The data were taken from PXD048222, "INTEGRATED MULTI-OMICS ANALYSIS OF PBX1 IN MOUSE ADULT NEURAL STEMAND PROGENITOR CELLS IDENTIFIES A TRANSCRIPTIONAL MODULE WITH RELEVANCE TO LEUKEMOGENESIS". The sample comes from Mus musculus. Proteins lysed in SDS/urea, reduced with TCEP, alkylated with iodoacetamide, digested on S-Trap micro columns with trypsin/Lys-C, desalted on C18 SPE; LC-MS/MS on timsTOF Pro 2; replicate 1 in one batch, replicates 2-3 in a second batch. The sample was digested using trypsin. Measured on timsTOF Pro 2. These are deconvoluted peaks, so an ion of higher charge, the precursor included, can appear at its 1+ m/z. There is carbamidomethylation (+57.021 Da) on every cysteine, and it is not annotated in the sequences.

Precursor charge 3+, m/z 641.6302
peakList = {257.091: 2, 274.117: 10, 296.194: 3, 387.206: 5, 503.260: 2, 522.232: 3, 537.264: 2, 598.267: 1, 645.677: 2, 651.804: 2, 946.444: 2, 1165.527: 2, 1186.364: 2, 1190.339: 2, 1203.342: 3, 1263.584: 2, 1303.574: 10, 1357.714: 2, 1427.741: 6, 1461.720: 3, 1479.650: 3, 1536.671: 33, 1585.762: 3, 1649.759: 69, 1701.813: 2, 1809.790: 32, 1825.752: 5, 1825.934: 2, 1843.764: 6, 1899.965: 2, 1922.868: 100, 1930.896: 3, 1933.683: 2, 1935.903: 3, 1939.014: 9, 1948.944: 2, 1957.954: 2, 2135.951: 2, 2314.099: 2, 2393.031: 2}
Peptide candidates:
1. LCLGSEM[+15.9949]GLSSHLQSCK | fairly high
Molecular formula: C77H131N23O28S3
Calculated monoisotopic mass: 1921.8696 Da
Intensity explained: 75%
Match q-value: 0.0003
Taxon: Mus musculus
Stretches of unproven order: S5-E6, M7-L9, S10-L13, Q14-K17
Labelled peaks:
274.117 b2
387.206 b3
522.232 y4
946.444 y8
1263.584 y11
1479.650 y13
1536.671 y14
1585.762 y15-CH4SO
1649.759 y15
1809.790 y16
1922.868 precursor